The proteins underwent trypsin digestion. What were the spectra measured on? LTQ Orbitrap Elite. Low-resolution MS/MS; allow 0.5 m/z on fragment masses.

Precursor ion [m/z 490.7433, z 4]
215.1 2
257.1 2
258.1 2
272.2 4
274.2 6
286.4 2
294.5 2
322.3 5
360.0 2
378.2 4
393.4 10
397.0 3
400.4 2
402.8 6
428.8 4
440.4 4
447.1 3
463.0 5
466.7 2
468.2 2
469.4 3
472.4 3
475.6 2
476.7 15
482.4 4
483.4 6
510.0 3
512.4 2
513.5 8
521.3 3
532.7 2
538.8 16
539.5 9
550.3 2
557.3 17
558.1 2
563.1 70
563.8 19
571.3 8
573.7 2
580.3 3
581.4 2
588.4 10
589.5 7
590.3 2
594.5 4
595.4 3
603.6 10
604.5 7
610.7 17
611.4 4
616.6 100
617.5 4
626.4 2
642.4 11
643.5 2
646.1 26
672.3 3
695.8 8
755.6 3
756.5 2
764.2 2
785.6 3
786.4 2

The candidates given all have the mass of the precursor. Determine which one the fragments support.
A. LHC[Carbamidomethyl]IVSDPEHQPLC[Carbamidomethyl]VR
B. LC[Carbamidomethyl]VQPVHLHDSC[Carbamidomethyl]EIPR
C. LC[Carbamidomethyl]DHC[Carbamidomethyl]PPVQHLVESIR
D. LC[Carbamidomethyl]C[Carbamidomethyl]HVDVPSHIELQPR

D, namely LC[Carbamidomethyl]C[Carbamidomethyl]HVDVPSHIELQPR. Matching the b and y ions to the spectrum gives 8 for A, 9 for B, 9 for C and 28 for D.

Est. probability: 99%
Interpreted peaks:
- y2, 272.2
- b2, 274.2
- b6^2, 393.4
- y4, 513.5
- y9^2, 538.8
- y14^3, 563.1
- b14^3, 563.8
- b4, 571.3
- y10^2, 588.4
- b10^2, 603.6
- y15^3, 616.6
- y5, 642.4
- y5 13C, 643.5
- y11^2, 646.1
- y12^2, 695.8